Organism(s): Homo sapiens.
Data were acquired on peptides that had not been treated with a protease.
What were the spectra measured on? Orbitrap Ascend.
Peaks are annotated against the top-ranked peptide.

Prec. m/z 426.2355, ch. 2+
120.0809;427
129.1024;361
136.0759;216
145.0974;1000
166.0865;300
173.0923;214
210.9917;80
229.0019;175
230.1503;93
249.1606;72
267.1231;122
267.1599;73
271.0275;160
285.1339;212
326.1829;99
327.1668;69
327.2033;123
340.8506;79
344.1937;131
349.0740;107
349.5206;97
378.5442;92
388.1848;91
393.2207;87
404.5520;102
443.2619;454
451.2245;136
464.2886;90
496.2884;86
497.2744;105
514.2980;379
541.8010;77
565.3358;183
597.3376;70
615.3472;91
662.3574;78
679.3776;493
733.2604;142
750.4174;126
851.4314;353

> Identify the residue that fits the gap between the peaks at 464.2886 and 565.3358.
The gap equals 101.0472 and corresponds to threonine (T), which has a residue mass of 101.0477.

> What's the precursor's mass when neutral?
First m/z − 1.00728, then × 2: 850.456 Da.

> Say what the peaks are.
166.0865 is y1; 464.2886 is y4; 565.3358 is y5; 679.3776 is y6; 750.4174 is y7; 173.0923 is b2; 388.1848 is b4; 615.3472 is b6; 662.3574 is y6-NH3; 597.3376 is b6-H2O; 145.0974 is a2; 230.1503 is int TK; 326.1829 is int NTK-H2O; 344.1937 is int NTK; 443.2619 is int NTKV; 120.0809 is F immonium

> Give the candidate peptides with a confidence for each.
TANTKVAF
Est. probability: 99%
Runners-up: nothing close